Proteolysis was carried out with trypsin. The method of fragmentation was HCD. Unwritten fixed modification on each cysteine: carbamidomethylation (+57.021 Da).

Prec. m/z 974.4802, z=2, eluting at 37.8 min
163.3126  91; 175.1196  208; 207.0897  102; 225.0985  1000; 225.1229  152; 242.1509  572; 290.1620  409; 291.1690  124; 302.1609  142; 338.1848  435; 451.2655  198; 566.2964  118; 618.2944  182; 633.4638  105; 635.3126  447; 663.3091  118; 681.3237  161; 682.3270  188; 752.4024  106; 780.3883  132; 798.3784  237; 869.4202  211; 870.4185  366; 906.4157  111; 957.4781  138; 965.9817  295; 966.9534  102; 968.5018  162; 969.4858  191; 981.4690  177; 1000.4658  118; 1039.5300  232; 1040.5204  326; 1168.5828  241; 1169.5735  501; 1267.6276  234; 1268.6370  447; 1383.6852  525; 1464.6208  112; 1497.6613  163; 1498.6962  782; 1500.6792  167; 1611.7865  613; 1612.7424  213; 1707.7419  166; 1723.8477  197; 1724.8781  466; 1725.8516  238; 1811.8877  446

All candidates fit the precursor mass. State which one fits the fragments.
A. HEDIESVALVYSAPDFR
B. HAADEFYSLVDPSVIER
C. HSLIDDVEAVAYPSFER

C: HSLIDDVEAVAYPSFER. Compare the matched b and y ions: 1 for A, 2 for B and 16 for C.

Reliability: confident
Interpreted peaks: y1 (175.1196); y5 (635.3126); y6 (798.3784); y7 (869.4202); y8 (968.5018); y9 (1039.5300); y10 (1168.5828); y11 (1267.6276); y13 (1497.6613); y15 (1723.8477); b2 (225.0985); b3 (338.1848); b4 (451.2655); b5 (566.2964); b6 (681.3237); b7 (780.3883); y5-17 (618.2944); b2-18 (207.0897); b6-18 (663.3091); precursor-17^2 (965.9817); AVA internal (242.1509)